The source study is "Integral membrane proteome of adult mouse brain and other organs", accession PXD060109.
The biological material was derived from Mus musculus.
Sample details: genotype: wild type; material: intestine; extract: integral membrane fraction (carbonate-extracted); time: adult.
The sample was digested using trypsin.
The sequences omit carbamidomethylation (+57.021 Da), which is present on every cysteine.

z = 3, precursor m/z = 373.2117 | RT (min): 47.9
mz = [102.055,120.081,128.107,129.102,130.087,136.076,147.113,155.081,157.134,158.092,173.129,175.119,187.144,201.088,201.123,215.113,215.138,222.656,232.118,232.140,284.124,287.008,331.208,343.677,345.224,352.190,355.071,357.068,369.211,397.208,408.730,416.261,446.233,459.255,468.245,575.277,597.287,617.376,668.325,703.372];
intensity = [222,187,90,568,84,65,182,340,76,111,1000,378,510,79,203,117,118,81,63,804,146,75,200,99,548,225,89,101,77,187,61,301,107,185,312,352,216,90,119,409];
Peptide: SITLKEDGVR (secure)
Molecular formula: C47H84N14O17 | Calculated monoisotopic mass: 1116.6139 Da | Mass error: -0.6 ppm | Intensity explained: 39% | Cleavages seen: 7 of 9 | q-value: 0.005 | Source protein: Solute carrier family 25 member 3 (Slc25a3, Q8VEM8) | Taxon: Mus musculus | Cleavage: one end was not made by the enzyme | Order not fixed by the main ion series: S1-I2, G8-V9
Assigned peaks:
m/z 102.055: immonium E
m/z 158.092: y1-NH3
m/z 173.129: a2
m/z 175.119: y1
m/z 201.123: b2
m/z 331.208: y3
m/z 343.677: y6-NH3++
m/z 352.190: y6++
m/z 408.730: y7++
m/z 446.233: y4
m/z 459.255: y8++
m/z 575.277: y5
m/z 703.372: y6